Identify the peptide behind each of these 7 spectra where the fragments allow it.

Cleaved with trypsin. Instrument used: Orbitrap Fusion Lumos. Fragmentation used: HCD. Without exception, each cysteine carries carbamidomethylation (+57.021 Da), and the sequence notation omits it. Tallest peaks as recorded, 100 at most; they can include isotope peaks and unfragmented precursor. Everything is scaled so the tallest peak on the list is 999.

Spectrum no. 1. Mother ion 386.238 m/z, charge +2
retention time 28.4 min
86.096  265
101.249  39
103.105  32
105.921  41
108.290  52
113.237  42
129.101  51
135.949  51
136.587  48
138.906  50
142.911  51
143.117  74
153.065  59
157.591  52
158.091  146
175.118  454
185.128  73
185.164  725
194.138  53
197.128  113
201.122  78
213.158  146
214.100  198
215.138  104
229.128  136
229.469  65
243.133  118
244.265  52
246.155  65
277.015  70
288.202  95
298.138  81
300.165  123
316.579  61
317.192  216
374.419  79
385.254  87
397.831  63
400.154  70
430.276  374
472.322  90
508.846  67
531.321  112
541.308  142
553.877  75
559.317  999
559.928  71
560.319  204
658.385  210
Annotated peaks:
175.118  y1 +R
246.155  y2 +A
317.192  y3 +A
430.276  y4 +L
559.317  y5 +E
658.385  y6 +V
213.158  b2 +LV
158.091  y1-NH3
229.128  y2-NH3
300.165  y3-NH3
541.308  y5-H2O
185.164  a2
185.128  int LA
215.138  int EL-CO
243.133  int EL
86.096  imm. L/I
560.319  y5 iso1
Best hit: LVELAAR [toss-up] or LVEIAAR [toss-up]
I/L variants: identical fragment masses.

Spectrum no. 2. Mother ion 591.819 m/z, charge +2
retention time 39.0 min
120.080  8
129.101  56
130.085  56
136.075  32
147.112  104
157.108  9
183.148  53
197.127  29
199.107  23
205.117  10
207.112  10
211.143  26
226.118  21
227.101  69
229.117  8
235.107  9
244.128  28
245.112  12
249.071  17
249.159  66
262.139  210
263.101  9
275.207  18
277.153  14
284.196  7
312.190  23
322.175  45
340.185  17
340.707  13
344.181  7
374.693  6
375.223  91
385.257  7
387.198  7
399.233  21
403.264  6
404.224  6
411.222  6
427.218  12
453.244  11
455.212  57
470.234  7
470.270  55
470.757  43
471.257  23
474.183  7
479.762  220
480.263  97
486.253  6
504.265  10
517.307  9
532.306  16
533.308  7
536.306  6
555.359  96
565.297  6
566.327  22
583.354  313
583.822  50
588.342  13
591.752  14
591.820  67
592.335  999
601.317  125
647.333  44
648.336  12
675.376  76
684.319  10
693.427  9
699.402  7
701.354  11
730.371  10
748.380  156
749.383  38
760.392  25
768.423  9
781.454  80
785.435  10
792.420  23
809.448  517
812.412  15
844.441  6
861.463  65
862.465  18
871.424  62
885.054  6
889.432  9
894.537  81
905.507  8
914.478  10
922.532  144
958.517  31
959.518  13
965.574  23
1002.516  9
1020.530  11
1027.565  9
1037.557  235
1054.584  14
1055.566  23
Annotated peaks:
147.112  y1 +K
275.207  y2 +K
403.264  y3 +Q
532.306  y4 +E
647.333  y5 +D
748.380  y6 +T
374.693  y6++
861.463  y7 +L
958.517  y8 +P
479.762  y8++
322.175  b3 +[Gln->pyro-Glu]-QLP
536.306  b5 +LT
129.101  y1-H2O
130.085  y1-NH3
385.257  y3-H2O
730.371  y6-H2O
844.441  y7-NH3
470.757  y8-H2O++
207.112  b2-H2O
197.127  a2
591.820  prec++
312.190  int PLT
427.218  int PLTD
474.183  int TDEQ
684.319  int PLTDEQ
471.257  y8-H2O++ iso1
480.263  y8++ iso1
533.308  y4 iso1
648.336  y5 iso1
749.383  y6 iso1
862.465  y7 iso1
959.518  y8 iso1
Best hit: [Gln->pyro-Glu]-QLPLTDEQKK [near certain]
PTMs: cyclisation to pyroglutamate on the N-terminus
Cleavages seen: 8 of 9
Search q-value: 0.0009
Residues the ladder does not order: Q1-L2

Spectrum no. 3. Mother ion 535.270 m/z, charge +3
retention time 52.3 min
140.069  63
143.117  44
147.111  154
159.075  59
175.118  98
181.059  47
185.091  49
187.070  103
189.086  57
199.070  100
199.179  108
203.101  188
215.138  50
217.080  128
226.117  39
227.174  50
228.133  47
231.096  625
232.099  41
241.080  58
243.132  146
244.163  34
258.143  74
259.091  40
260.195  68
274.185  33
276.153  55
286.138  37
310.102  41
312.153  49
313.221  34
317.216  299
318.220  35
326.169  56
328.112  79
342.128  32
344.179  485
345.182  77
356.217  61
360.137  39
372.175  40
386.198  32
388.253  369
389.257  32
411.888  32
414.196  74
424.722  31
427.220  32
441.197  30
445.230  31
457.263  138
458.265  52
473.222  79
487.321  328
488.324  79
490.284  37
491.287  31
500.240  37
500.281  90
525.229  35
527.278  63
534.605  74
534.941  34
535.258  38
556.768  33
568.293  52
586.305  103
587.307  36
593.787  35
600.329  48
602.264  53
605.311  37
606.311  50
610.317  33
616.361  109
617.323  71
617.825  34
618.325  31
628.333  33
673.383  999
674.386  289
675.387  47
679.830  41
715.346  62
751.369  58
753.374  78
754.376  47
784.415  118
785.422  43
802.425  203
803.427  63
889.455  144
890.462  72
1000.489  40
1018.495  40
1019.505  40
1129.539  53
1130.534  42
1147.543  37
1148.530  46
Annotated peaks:
147.111  y1 +K
260.195  y2 +I
317.216  y3 +G
388.253  y4 +A
487.321  y5 +V
244.163  y5++
616.361  y6 +E
673.383  y7 +G
802.425  y8 +E
889.455  y9 +S
445.230  y9++
1018.495  y10 +E
1147.543  y11 +E
231.096  b2 +TE
344.179  b3 +I
457.263  b4 +I
586.305  b5 +E
715.346  b6 +E
784.415  y8-H2O
1000.489  y10-H2O
1129.539  y11-H2O
326.169  b3-H2O
568.293  b5-H2O
203.101  a2
159.075  int EG-CO
187.070  int EG
189.086  int ES-CO
199.070  int ES-H2O
199.179  int II-CO
215.138  int EI-CO
217.080  int ES
227.174  int II
228.133  int VAG
241.080  int EE-H2O
243.132  int EI
259.091  int EE
286.138  int GEV
356.217  int EII
372.175  int IEE
232.099  b2 iso1
318.220  y3 iso1
345.182  b3 iso1
389.257  y4 iso1
458.265  b4 iso1
488.324  y5 iso1
587.307  b5 iso1
674.386  y7 iso1
675.387  y7 iso2
785.422  y8-H2O iso1
803.427  y8 iso1
890.462  y9 iso1
1019.505  y10 iso1
1130.534  y11-H2O iso1
Best hit: TEIIEESEGEVAGIK [near certain]
PTMs: none
Cleavages seen: 13 of 14
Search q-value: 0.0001
Residues the ladder does not order: T1-E2

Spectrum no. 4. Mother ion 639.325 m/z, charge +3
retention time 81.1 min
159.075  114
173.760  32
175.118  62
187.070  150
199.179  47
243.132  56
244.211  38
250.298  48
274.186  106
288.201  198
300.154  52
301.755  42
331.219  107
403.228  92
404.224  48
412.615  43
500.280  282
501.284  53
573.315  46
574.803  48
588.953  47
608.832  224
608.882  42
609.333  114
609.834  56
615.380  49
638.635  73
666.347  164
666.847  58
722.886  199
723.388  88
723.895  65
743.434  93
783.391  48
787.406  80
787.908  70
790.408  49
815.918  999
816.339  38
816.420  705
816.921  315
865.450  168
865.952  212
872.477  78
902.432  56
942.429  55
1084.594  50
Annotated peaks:
175.118  y1 +R
331.219  y2 +R
790.408  y7
573.315  y10++ +LIE
608.832  y11++ +A
666.347  y12++ +D
722.886  y13++ +L
787.406  y14++ +E
815.918  y15++ +G
865.450  y16++ +V
187.070  b2 +DA
902.432  y8-NH3
159.075  a2
243.132  int EL
300.154  int GEL
609.333  y11++ iso1
609.834  y11++ iso2
666.847  y12++ iso1
723.388  y13++ iso1
723.895  y13++ iso2
787.908  y14++ iso1
816.420  y15++ iso1
816.921  y15++ iso2
865.952  y16++ iso1
Best hit: DAVGELDALIESSGIDRR [near certain]
PTMs: none
Cleavages seen: 10 of 17
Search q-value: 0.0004
Residues the ladder does not order: D1-A2, L9-E11, S12-D16

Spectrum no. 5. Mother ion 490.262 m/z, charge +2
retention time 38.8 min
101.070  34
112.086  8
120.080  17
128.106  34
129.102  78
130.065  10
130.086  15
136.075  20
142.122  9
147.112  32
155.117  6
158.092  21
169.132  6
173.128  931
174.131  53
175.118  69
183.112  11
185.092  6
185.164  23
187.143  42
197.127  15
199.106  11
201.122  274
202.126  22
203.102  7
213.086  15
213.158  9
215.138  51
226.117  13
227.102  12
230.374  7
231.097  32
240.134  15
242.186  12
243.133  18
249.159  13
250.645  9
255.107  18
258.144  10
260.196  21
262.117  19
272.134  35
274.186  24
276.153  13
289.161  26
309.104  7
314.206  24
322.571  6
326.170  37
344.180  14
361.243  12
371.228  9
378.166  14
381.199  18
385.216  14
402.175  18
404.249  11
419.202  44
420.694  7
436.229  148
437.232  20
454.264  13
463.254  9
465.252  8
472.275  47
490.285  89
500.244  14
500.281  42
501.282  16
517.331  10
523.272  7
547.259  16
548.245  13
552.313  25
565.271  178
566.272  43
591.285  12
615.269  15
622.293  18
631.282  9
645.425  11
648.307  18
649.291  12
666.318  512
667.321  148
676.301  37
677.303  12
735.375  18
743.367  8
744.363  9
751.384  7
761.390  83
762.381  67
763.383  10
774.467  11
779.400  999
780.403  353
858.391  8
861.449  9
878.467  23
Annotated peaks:
175.118  y1 +R
289.161  y2 +N
436.229  y3 +F
565.271  y4 +E
666.318  y5 +T
779.400  y6 +L
878.467  y7 +V
201.122  b2 +TV
314.206  b3 +L
158.092  y1-NH3
272.134  y2-NH3
419.202  y3-NH3
547.259  y4-H2O
548.245  y4-NH3
648.307  y5-H2O
649.291  y5-NH3
761.390  y6-H2O
762.381  y6-NH3
381.199  y6-H2O++
861.449  y7-NH3
183.112  b2-H2O
173.128  a2
185.164  int VL-CO
187.143  int LT-CO
197.127  int LT-H2O
203.102  int TE-CO
213.086  int TE-H2O
213.158  int VL
215.138  int LT
231.097  int TE
262.117  int FN
326.170  int LTE-H2O
344.180  int LTE
378.166  int TEF
112.086  imm. R-NH3
120.080  imm. F
174.131  a2 iso1
202.126  b2 iso1
437.232  y3 iso1
566.272  y4 iso1
667.321  y5 iso1
763.383  y6-NH3 iso1
780.403  y6 iso1
Best hit: TVLTEFNR [near certain]
PTMs: none
Cleavages seen: 7 of 7
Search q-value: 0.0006
Residues the ladder does not order: none

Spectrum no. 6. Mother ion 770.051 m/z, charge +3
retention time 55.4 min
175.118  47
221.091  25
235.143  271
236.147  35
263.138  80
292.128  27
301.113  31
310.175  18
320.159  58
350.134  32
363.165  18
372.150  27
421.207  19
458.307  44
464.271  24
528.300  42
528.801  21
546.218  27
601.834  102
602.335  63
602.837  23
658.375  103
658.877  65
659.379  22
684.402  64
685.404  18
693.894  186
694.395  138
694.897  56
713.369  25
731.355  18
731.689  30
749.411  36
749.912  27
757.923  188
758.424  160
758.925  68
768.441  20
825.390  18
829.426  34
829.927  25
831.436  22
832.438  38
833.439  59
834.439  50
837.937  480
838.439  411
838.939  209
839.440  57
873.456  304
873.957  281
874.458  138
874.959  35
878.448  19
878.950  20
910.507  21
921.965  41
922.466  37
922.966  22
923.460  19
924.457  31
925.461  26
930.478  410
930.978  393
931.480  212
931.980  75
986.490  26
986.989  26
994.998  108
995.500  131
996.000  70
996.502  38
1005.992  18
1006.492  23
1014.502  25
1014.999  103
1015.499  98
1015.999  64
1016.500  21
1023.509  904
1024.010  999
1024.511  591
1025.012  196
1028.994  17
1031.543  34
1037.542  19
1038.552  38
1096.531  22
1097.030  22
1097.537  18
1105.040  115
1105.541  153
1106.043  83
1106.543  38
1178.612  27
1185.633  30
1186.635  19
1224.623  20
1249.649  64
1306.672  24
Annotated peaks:
175.118  y1 +R
458.307  y4 +AIV
684.402  y6 +PE
464.271  y8++ +SR
528.300  y9++ +Q
601.834  y10++ +F
658.375  y11++ +L
693.894  y12++ +A
757.923  y13++ +Q
837.937  y14++ +C
873.456  y15++ +A
930.478  y16++ +N
994.998  y17++ +E
1023.509  y18++ +G
1105.040  y19++ +Y
263.138  b2 +VY
320.159  b3 +G
910.507  y8-NH3
1185.633  y10-NH3
749.411  y13-NH3++
829.426  y14-NH3++
921.965  y16-NH3++
986.490  y17-NH3++
1014.502  y18-H2O++
1014.999  y18-NH3++
1096.531  y19-NH3++
546.218  b5-NH3
235.143  a2
221.091  int YG
301.113  int GEN
350.134  int YGE
363.165  int FQS
372.150  int GENA
236.147  a2 iso1
528.801  y9++ iso1
602.335  y10++ iso1
602.837  y10++ iso2
658.877  y11++ iso1
659.379  y11++ iso2
685.404  y6 iso1
694.395  y12++ iso1
694.897  y12++ iso2
749.912  y13-NH3++ iso1
758.424  y13++ iso1
758.925  y13++ iso2
829.927  y14-NH3++ iso1
838.439  y14++ iso1
838.939  y14++ iso2
839.440  y14++ iso3
873.957  y15++ iso1
874.458  y15++ iso2
874.959  y15++ iso3
922.466  y16-NH3++ iso1
922.966  y16-NH3++ iso2
923.460  y16-NH3++ iso3
930.978  y16++ iso1
931.480  y16++ iso2
931.980  y16++ iso3
986.989  y17-NH3++ iso1
995.500  y17++ iso1
996.000  y17++ iso2
996.502  y17++ iso3
1015.499  y18-NH3++ iso1
1015.999  y18-NH3++ iso2
1016.500  y18-NH3++ iso3
1024.010  y18++ iso1
1024.511  y18++ iso2
1025.012  y18++ iso3
1097.030  y19-NH3++ iso1
1097.537  y19-NH3++ iso2
1105.541  y19++ iso1
1106.043  y19++ iso2
1106.543  y19++ iso3
1186.635  y10-NH3 iso1
Best hit: VYGENACQALFQSRPEAIVR [near certain]
PTMs: only the fixed ones
Cleavages seen: 15 of 19
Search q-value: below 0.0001
Residues the ladder does not order: S13-R14, P15-E16, A17-V19

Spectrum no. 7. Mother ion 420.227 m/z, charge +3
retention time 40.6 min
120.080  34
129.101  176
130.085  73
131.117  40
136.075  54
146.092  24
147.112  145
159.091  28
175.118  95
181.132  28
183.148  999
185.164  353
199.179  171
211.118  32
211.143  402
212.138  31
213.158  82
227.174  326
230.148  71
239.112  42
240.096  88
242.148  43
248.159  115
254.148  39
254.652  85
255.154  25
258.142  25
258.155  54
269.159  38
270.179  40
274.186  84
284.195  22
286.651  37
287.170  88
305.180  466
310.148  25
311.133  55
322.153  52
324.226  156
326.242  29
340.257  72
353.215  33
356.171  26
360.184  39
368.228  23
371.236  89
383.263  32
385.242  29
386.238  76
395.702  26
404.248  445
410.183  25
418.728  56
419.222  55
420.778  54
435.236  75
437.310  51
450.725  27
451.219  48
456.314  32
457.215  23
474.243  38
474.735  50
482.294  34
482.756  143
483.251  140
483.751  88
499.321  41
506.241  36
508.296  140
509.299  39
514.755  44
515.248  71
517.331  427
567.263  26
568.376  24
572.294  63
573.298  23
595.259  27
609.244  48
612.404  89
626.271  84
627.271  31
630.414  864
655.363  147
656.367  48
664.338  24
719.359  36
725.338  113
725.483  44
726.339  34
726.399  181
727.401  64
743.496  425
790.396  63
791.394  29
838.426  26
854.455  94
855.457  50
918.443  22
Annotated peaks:
175.118  y1 +R
322.153  y2 +M[Oxidation]
435.236  y3 +L
572.294  y4 +H
286.651  y4++
719.359  y5 +F
360.184  y5++
790.396  y6 +A
395.702  y6++
213.158  b2 +VL
258.155  y2-CH4SO
371.236  y3-CH4SO
508.296  y4-CH4SO
254.652  y4-CH4SO++
655.363  y5-CH4SO
726.399  y6-CH4SO
854.455  y7-CH4SO
451.219  y7-NH3++
515.248  y8-NH3++
185.164  a2
120.080  imm. F
255.154  y4-CH4SO++ iso1
509.299  y4-CH4SO iso1
573.298  y4 iso1
656.367  y5-CH4SO iso1
727.401  y6-CH4SO iso1
791.394  y6 iso1
855.457  y7-CH4SO iso1
Best hit: VLQQAFHLM[Oxidation]R [very likely]
PTMs: oxidation on M9
Cleavages seen: 7 of 9
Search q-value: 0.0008
Residues the ladder does not order: V1-L2